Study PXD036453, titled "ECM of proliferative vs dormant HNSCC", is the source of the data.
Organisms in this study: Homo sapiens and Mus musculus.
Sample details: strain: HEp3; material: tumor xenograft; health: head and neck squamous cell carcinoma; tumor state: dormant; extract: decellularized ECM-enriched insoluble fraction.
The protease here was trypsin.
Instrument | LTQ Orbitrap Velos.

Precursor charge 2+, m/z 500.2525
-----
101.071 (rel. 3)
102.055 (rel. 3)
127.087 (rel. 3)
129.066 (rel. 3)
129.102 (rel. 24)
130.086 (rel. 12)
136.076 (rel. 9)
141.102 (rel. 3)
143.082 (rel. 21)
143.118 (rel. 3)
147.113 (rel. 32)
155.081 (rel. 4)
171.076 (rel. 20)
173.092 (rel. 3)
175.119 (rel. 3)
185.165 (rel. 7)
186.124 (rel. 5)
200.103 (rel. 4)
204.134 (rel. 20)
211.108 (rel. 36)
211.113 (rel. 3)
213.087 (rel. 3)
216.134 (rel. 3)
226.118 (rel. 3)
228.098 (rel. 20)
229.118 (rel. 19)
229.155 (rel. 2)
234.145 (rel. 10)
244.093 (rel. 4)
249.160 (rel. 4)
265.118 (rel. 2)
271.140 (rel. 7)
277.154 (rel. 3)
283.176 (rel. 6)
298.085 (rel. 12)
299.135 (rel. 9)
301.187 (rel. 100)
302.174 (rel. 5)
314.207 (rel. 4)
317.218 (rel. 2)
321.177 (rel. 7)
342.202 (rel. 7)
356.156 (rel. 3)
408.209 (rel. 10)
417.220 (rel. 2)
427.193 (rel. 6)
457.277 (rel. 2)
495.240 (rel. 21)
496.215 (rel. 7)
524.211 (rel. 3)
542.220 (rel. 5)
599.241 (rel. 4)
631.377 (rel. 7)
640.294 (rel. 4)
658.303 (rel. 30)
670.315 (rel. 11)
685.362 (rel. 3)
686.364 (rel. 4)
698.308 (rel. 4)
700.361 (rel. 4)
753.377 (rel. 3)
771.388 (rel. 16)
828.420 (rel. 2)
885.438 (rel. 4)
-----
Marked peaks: 147.113 -> y(1), 234.145 -> y(2), 321.177 -> y(3), 408.209 -> y(4), 495.240 -> y(5), 658.303 -> y(6), 771.388 -> y(7), 229.118 -> b(2), 342.202 -> b(3), 129.102 -> y(1)-18, 130.086 -> y(1)-17, 216.134 -> y(2)-18, 640.294 -> y(6)-18, 753.377 -> y(7)-18, 211.108 -> b(2)-18, 102.055 -> a(1), 314.207 -> a(3), 136.076 -> immonium Y
Peptide candidates:
#1 (ac)-SVLYSSSSK - 0.99
Formula: C43H70N10O17
Monoisotopic mass: 998.4920 Da
Mass error: -1.6 ppm
Share of listed intensity explained: 41%
Bonds covered: 7 of 8
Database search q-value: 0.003
Taxon: Mus musculus
Precursor neutral mass: 998.490 Da
Residues whose order the peaks leave open: S1-V2